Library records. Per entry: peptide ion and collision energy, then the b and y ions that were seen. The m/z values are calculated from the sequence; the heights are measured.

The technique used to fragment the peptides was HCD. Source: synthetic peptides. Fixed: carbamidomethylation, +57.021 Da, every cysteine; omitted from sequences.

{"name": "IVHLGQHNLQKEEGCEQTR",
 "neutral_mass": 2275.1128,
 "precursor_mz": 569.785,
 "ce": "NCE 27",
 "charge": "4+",
 "data": [[175.119, 0.040, "y1"], [213.160, 0.096, "b2"], [350.219, 0.140, "b3"], [393.224, 0.030, "b7^2+"], [404.225, 0.106, "y3"], [450.246, 0.090, "b8^2+"], [463.303, 0.036, "b4"], [509.607, 0.029, "b13^3+"], [533.268, 0.086, "y4"], [543.586, 0.055, "y13^3+"], [568.754, 0.041, "y9^2+"], [605.280, 0.200, "y15^3+"], [642.974, 0.270, "y16^3+"], [688.661, 1.000, "y17^3+"], [689.325, 0.679, "y11^2+"], [721.684, 0.150, "y18^3+"], [746.346, 0.138, "y12^2+"], [750.320, 0.066, "y6"]]}

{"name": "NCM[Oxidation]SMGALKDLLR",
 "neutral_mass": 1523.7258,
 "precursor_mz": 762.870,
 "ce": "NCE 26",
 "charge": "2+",
 "data": [[175.119, 0.334, "y1"], [275.081, 0.662, "b2"], [401.287, 0.435, "y3"], [422.116, 0.143, "b3"], [509.148, 0.224, "b4"], [516.314, 0.225, "y4"], [625.833, 0.353, "y11^2+"], [644.409, 0.325, "y5"], [705.849, 0.794, "y12^2+"], [757.493, 0.328, "y6"], [828.530, 0.153, "y7"], [881.331, 0.089, "b8"], [885.552, 1.000, "y8"], [1016.592, 0.492, "y9"], [1103.624, 0.835, "y10"], [1124.453, 0.204, "b10"], [1250.660, 0.447, "y11"], [1350.621, 0.160, "b12"]]}

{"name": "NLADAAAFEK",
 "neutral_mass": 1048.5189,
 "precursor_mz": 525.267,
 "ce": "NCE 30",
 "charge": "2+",
 "data": [[147.113, 0.069, "y1"], [228.134, 0.558, "b2"], [276.155, 0.073, "y2"], [299.171, 0.191, "b3"], [414.198, 0.035, "b4"], [423.224, 0.172, "y3"], [468.245, 0.012, "y9^2+"], [485.235, 0.010, "b5"], [494.261, 0.140, "y4"], [556.273, 0.005, "b6"], [565.298, 0.163, "y5"], [627.310, 0.005, "b7"], [636.335, 0.277, "y6"], [751.362, 0.759, "y7"], [822.399, 1.000, "y8"], [935.483, 0.036, "y9"]]}

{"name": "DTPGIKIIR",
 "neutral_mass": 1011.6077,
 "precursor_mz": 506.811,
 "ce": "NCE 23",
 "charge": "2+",
 "data": [[175.119, 0.016, "y1"], [217.082, 0.065, "b2"], [371.156, 0.013, "b4"], [398.774, 1.000, "y7^2+"], [401.287, 0.022, "y3"], [449.298, 0.220, "y8^2+"], [484.240, 0.022, "b5"], [529.382, 0.050, "y4"], [642.466, 0.014, "y5"], [699.488, 0.026, "y6"], [725.419, 0.010, "b7"], [796.540, 0.165, "y7"], [838.503, 0.013, "b8"]]}

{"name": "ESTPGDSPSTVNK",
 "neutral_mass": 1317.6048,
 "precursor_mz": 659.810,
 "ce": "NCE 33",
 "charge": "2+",
 "data": [[147.113, 0.047, "y1"], [217.082, 0.043, "b2"], [261.156, 0.166, "y2"], [318.130, 0.018, "b3"], [323.182, 0.006, "y6^2+"], [360.224, 0.048, "y3"], [366.698, 0.003, "y7^2+"], [461.272, 0.034, "y4"], [501.249, 1.000, "y10^2+"], [548.304, 0.027, "y5"], [551.772, 0.119, "y11^2+"], [645.357, 0.225, "y6"], [674.263, 0.001, "b7"], [732.389, 0.155, "y7"], [847.416, 0.081, "y8"], [904.437, 0.170, "y9"], [1001.490, 0.416, "y10"], [1102.537, 0.014, "y11"], [1189.570, 0.002, "y12"]]}

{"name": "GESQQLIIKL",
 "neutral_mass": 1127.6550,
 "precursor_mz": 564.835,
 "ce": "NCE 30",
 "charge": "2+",
 "data": [[132.102, 0.060, "y1"], [187.071, 0.340, "b2"], [260.197, 1.000, "y2"], [274.103, 0.059, "b3"], [364.257, 0.003, "y6^2+"], [373.281, 0.292, "y3"], [402.162, 0.035, "b4"], [471.803, 0.047, "y8^2+"], [486.365, 0.194, "y4"], [530.221, 0.046, "b5"], [599.449, 0.156, "y5"], [643.305, 0.103, "b6"], [727.508, 0.177, "y6"], [756.389, 0.127, "b7"], [855.566, 0.065, "y7"], [869.473, 0.064, "b8"], [942.598, 0.272, "y8"]]}

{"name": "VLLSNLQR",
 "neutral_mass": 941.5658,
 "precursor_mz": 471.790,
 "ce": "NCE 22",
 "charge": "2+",
 "data": [[175.119, 0.036, "y1"], [213.160, 0.634, "b2"], [265.656, 0.001, "y4^2+"], [303.178, 0.041, "y2"], [309.172, 0.002, "y5^2+"], [326.244, 0.085, "b3"], [365.714, 0.172, "y6^2+"], [416.262, 0.031, "y3"], [422.256, 0.085, "y7^2+"], [527.319, 0.007, "b5"], [530.305, 0.083, "y4"], [617.337, 0.427, "y5"], [640.403, 0.007, "b6"], [730.421, 1.000, "y6"], [768.461, 0.007, "b7"], [843.505, 0.086, "y7"]]}

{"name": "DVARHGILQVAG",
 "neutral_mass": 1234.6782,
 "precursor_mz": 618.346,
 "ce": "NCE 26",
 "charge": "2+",
 "data": [[147.076, 0.026, "y2"], [215.103, 0.011, "b2"], [246.145, 0.034, "y3"], [286.140, 0.003, "b3"], [318.664, 0.008, "b6^2+"], [374.203, 0.031, "y4"], [375.206, 0.047, "b7^2+"], [431.748, 0.082, "b8^2+"], [442.241, 0.027, "b4"], [475.780, 0.003, "y9^2+"], [487.287, 0.020, "y5"], [495.778, 1.000, "b9^2+"], [511.299, 0.014, "y10^2+"], [545.312, 0.646, "b10^2+"], [560.833, 0.019, "y11^2+"], [579.300, 0.027, "b5"], [580.830, 0.352, "b11^2+"], [636.321, 0.015, "b6"], [657.393, 0.004, "y7"], [749.405, 0.088, "b7"], [794.452, 0.012, "y8"], [862.489, 0.110, "b8"], [950.553, 0.005, "y9"], [990.548, 0.076, "b9"], [1021.590, 0.010, "y10"], [1089.616, 0.009, "b10"]]}

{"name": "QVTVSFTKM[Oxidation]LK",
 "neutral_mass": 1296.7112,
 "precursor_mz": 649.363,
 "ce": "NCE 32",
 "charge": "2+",
 "data": [[147.113, 1.000, "y1"], [228.134, 0.579, "b2"], [260.197, 0.164, "y2"], [329.182, 0.200, "b3"], [392.225, 0.091, "y6^2+"], [407.232, 0.203, "y3"], [428.250, 0.073, "b4"], [435.741, 0.187, "y7^2+"], [485.276, 0.103, "y8^2+"], [535.327, 0.181, "y4"], [535.799, 0.229, "y9^2+"], [585.334, 0.129, "y10^2+"], [636.375, 0.259, "y5"], [783.443, 0.263, "y6"], [870.475, 0.910, "y7"], [969.544, 0.335, "y8"], [1070.591, 0.759, "y9"]]}